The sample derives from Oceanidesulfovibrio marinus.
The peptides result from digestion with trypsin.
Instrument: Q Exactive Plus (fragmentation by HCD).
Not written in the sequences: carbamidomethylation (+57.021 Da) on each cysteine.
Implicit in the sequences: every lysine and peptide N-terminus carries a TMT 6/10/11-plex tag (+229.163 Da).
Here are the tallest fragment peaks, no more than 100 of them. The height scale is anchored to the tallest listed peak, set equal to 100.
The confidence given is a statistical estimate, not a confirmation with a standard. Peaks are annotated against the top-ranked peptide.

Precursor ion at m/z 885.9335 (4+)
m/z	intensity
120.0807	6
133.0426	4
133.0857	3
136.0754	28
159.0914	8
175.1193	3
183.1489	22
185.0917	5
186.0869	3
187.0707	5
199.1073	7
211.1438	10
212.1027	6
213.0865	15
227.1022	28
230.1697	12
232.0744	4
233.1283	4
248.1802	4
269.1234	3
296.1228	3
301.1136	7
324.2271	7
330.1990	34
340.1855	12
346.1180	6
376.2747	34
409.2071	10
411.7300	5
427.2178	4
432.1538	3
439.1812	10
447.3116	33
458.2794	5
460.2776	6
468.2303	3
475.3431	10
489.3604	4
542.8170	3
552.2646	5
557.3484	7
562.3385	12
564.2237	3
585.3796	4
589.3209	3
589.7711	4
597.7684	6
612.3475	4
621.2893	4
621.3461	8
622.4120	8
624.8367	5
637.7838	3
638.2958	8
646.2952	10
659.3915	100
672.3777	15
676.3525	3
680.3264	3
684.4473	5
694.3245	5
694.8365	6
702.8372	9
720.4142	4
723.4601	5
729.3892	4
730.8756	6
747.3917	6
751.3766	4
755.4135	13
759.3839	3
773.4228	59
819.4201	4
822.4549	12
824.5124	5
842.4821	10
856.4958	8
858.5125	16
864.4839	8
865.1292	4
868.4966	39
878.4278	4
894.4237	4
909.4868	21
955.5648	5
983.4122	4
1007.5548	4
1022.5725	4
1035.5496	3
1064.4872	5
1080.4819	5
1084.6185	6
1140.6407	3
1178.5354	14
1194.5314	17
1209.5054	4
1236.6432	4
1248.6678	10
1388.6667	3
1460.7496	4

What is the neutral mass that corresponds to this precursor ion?
Subtract 1.00728 from the m/z and multiply the result by 4: 3539.705 Da.

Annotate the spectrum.
mz,ion
659.3915,y4
330.1990,y4^2+
376.2747,y1
447.3116,y2
136.0754,immonium Y
909.4868,y6
1194.5314,b9
340.1855,int(PEI)
822.4549,y5
230.1697,cleaved tag
562.3385,y3
1248.6678,y9
439.1812,int(PDPE)
301.1136,int(GEN)
324.2271,int(PII)
747.3917,b5
120.0807,immonium F
346.1180,int(CAN)
730.8756,y11^2+
411.7300,y5^2+
624.8367,y9^2+
552.2646,int(PDPEI)
1080.4819,b8
894.4237,b6
427.2178,int(PEIS)
1022.5725,y7
133.0426,immonium C(cam)
1460.7496,y11
589.3209,b3
1388.6667,y23-H2O^2+

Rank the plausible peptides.
1. EMVASM[Oxidation]GENPIIFACANPDPEISYPDAK: 98%

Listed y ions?
y1, y2, y3, y4, y5, y6, y7, y9 and y11.